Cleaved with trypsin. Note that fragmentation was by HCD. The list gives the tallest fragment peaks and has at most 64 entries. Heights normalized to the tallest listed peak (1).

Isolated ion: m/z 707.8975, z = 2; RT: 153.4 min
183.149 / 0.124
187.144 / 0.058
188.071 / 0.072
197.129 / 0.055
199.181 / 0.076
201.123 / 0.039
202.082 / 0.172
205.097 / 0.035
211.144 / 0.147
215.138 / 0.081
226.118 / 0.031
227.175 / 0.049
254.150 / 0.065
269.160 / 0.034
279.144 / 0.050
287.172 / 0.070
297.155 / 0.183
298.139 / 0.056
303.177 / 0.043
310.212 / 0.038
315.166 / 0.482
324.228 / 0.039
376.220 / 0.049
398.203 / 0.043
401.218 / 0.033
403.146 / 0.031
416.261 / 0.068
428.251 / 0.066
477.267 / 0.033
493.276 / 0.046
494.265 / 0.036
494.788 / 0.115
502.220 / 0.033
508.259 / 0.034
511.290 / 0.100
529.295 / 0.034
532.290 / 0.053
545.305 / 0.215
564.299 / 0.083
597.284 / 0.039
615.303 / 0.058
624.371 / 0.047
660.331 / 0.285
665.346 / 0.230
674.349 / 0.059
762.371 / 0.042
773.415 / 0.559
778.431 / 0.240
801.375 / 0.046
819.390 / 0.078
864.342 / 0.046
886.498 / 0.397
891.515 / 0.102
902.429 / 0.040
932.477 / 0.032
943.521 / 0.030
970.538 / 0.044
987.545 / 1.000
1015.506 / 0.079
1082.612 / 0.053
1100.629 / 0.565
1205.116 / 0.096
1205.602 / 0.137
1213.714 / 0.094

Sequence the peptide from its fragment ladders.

The precursor at m/z 707.8975 with charge 2+ has a neutral mass of 1413.780 Da.

Take water plus a proton (19.018) as the start and read the y series from the C-terminus:
y2 303.177: +284.159 = a gap consistent with Q + R
y3 416.261: +113.084 = L/I
y4 545.305: +129.044 = maybe E
y5 660.331: +115.026 = D
y6 773.415: +113.084 = L/I
y7 886.498: +113.083 = L/I
y8 987.545: +101.047 = T
y9 1100.629: +113.084 = L/I
y10 1213.714: +113.085 = L/I
Remaining mass between the last y ion and MH+: 201.07 = a gap consistent with N + S

In the b series, reading runs from the N-terminus and begins at a proton (1.007):
b2 202.082: +201.075 = a gap consistent with N + S
b3 315.166: +113.084 = L/I
b4 428.251: +113.085 = L/I
b5 529.295: +101.044 = T

Sequence with mass gaps: <201.075>LLTLLD<129.044>L<284.159>. Each L may be isoleucine.

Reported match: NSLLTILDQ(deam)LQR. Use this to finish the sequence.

201.075: NS, 201.075 by calculation
129.044: Q(deam), 129.043 by calculation
284.159: QR, 284.160 by calculation
Its calculated mass is 1413.783 Da, and the precursor gives 1413.780.

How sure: 0.99
Labelled peaks: 187.14 -> int LT-CO | 197.13 -> int LT-H2O | 199.18 -> int LL-CO | 201.12 -> int SL | 202.08 -> b2 | 215.14 -> int LT | 227.18 -> int LL | 287.17 -> a3 | 297.16 -> b3-H2O | 298.14 -> b3-NH3 | 303.18 -> y2 | 315.17 -> b3 | 416.26 -> y3 | 428.25 -> b4 | 511.29 -> b5-H2O | 529.30 -> b5 | 545.31 -> y4 | 624.37 -> b6-H2O | 660.33 -> y5 | 773.42 -> y6 | 886.50 -> y7 | 987.55 -> y8 | 1082.61 -> y9-H2O | 1100.63 -> y9 | 1213.71 -> y10